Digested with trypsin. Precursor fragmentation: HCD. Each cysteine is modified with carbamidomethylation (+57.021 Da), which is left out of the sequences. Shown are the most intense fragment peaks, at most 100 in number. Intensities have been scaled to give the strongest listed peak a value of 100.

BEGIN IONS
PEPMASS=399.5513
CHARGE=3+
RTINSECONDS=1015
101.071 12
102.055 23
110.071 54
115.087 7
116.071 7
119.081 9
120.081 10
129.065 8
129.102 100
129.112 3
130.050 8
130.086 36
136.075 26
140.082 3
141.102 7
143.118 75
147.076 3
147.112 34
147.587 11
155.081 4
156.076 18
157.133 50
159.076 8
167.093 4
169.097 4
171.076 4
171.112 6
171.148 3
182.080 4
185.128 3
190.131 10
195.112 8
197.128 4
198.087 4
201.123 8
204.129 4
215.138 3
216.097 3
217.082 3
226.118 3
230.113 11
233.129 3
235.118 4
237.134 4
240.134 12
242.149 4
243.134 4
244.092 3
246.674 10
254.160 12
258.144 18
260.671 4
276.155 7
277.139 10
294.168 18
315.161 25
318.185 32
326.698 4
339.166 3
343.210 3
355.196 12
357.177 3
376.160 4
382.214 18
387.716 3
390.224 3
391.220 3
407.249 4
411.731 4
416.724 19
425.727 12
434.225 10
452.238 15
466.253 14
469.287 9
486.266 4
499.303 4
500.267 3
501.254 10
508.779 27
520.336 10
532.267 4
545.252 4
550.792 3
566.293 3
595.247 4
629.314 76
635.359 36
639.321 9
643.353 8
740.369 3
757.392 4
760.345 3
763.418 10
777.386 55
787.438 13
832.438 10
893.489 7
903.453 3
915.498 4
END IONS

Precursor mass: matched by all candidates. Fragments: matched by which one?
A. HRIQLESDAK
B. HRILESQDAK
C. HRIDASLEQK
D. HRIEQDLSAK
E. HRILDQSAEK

E
Series b and y, matched ions: 7 for A, 9 for B, 6 for C, 6 for D and 15 for E.

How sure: very high, 99%
Peaks accounted for: y(1)-H2O (129.10); immonium H (110.07); y(1)-NH3 (130.09); b(5) (635.36); y(1) (147.11); b(5)++ (318.19); immonium E (102.06); b(7)-H2O++ (416.72); y(2)-H2O (258.14); b(2) (294.17); b(6)++ (382.21); y(8)++ (452.24); immonium Q (101.07); b(7)++ (425.73); b(2)++ (147.59); b(2)-NH3 (277.14); b(6) (763.42); b(7)-H2O (832.44); y(4) (434.23); b(4) (520.34); y(2) (276.16); b(4)++ (260.67); b(3) (407.25); y(5)-NH3 (545.25); b(3)++ (204.13); int(LDQ) (357.18); b(3)-NH3 (390.22); immonium R (129.11)